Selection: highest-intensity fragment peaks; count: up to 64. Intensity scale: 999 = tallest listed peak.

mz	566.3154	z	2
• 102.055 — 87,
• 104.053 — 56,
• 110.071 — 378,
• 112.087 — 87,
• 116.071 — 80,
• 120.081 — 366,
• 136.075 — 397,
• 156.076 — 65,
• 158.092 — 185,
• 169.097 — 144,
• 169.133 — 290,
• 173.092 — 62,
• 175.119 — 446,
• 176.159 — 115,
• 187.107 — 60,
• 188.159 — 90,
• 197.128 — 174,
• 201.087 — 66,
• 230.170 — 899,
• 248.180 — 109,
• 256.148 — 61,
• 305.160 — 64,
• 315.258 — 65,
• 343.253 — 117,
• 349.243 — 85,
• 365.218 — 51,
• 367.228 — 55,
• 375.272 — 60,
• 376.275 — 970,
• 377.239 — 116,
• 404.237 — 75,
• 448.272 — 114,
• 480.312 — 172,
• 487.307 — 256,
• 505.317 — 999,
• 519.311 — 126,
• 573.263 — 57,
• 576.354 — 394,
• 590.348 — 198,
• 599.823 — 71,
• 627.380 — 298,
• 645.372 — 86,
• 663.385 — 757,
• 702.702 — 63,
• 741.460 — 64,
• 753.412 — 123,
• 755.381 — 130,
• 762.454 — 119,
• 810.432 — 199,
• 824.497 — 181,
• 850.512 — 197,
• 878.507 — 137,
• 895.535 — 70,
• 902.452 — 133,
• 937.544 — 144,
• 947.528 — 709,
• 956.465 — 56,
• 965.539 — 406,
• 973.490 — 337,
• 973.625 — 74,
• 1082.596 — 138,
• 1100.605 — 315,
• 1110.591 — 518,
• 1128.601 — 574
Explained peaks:
- y1, 175.119
- y7, 755.381
- b1, 377.239
- b2, 448.272
- b3, 519.311
- b4, 590.348
- b5, 753.412
- b6, 810.432
- y1-NH3, 158.092
- y2-NH3, 305.160
- a1, 349.243
- imm. R-NH3, 112.087
- imm. F, 120.081
- imm. Y, 136.075
- whole tag, 230.170
Interpretation: [+229.1629]-FAAAYGFR
ID confidence: very likely, 90%
Formula: C52[13C]4H79N12[15N]O12
Calculated mass: 1130.6076 Da
Species: Nematostella vectensis
Measured neutral mass: 1130.616 Da

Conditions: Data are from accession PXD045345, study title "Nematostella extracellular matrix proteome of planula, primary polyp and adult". Biological source: Nematostella vectensis. Digestion protease: trypsin. The spectra were recorded on Q Exactive.